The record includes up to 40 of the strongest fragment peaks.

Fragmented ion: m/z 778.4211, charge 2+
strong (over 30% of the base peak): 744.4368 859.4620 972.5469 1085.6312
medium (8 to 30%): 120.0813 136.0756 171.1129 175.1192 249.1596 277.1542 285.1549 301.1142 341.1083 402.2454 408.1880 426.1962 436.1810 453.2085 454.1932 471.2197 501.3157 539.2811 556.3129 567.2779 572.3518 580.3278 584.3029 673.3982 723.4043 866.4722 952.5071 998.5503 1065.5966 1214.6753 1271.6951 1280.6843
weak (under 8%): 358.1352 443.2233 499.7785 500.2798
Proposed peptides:
* LGNGELIDATAVNIR: very likely
Chemical formula: C66H114N20O23
Error: -5.7 ppm
Protein: Spermidine/putrescine import ATP-binding protein PotA (potA, A1B401)
Protein positions: 264-278
Observed mass: 1554.828 Da
Assigned peaks:
ion	m/z
y1 +R	175.1192
y3 +NI	402.2454
y4 +V	501.3157
y5 +A	572.3518
y6 +T	673.3982
y7 +A	744.4368
y8 +D	859.4620
y9 +I	972.5469
y10 +L	1085.6312
y11 +E	1214.6753
y12 +G	1271.6951
b2 +LG	171.1129
b3 +N	285.1549
b5 +GE	471.2197
b6 +L	584.3029
b5-H2O	453.2085
b5-NH3	454.1932
b6-NH3	567.2779
a5	443.2233
a6	556.3129
int(NGE)	301.1142
int(GNGE)	358.1352
Apparently also in the isolation window: LYGGTITQFSQTIK (2+, m/z 778.92): b2 277.1542, y6 723.4043, y8 952.5071, y9 1065.5966, y12 1280.6843

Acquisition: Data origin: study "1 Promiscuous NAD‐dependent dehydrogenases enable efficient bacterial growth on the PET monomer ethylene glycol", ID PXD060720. The sample derives from Paracoccus denitrificans SD1. Sample conditions: material: cells. The proteins had been digested by trypsin. Fragmentation was carried out by HCD, with Orbitrap Exploris 480 as the instrument.